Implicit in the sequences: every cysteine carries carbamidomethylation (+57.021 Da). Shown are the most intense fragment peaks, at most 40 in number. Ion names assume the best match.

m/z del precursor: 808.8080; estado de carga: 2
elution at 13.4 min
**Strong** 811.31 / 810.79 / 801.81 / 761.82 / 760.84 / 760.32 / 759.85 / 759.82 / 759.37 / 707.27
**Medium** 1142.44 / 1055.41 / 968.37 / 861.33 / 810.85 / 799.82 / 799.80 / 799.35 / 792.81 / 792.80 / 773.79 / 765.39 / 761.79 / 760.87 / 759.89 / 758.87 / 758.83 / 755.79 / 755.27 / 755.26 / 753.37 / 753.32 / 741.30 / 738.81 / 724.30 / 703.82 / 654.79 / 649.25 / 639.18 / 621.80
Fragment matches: y8 (968.37), y9 (1055.41), y10 (1142.44), b6 (649.25), b8 (861.33), y13-H3PO4++ (724.30), prec-H3PO4++ (759.82), prec-H2O++ (799.82)
Putative IDs: {"AKCDSSPDS[Phospho]AEDVR": 0.65}

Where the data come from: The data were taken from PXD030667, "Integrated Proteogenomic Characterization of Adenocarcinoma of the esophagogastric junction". Biological source: Homo sapiens. The sample was digested using trypsin. Spectrometer: autoflex.